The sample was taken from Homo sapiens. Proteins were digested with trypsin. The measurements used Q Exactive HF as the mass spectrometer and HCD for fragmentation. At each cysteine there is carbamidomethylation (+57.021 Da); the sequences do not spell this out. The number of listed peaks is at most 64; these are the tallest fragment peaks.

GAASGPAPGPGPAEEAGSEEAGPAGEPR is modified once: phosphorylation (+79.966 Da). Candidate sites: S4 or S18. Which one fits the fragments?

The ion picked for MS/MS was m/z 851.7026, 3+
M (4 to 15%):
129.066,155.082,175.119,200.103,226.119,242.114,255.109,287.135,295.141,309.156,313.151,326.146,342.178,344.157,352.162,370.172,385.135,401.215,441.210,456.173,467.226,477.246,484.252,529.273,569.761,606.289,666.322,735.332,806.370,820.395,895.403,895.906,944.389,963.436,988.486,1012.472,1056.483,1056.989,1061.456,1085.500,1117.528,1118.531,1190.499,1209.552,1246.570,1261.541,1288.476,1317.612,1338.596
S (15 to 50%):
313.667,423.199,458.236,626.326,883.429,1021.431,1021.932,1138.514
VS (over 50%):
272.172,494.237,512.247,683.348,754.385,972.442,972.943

b_4 at 287.135, y_21^2+ at 1021.431 and b_15 at 1246.570 can be matched with the modification on S18, but not with it on S4. Position of the modification: S18. Written out: GAASGPAPGPGPAEEAGS(ph)EEAGPAGEPR.

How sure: 99%
Annotation:
129.066,b_2
155.082,int. GP
175.119,y_1
200.103,b_3
226.119,int. GPA
242.114,int. SGP
272.172,y_2
287.135,b_4
309.156,int. PGPG
313.151,int. ASGP
313.667,y_6^2+
326.146,b_5-18
342.178,y_7^2+
344.157,b_5
401.215,y_3
423.199,b_6-18
441.210,b_6
458.236,y_4
477.246,int. PAPGPG
484.252,a_7
494.237,b_7-18
512.247,b_7
529.273,y_5
569.761,y_12-98^2+
626.326,y_6
666.322,b_9
683.348,y_7
754.385,y_8
820.395,b_11
883.429,y_9
895.403,y_19-98^2+
895.906,y_19-98^2+ isotope
944.389,y_19^2+
972.442,y_21-98^2+
972.943,y_21-98^2+ isotope
988.486,b_13
1012.472,y_10
1021.431,y_21^2+
1021.932,y_21^2+ isotope
1056.483,y_23-98^2+
1056.989,y_23-98^2+ isotope
1117.528,b_14
1118.531,b_14 isotope
1138.514,y_12-98
1209.552,y_13-98
1246.570,b_15
1317.612,b_16
1338.596,y_14-98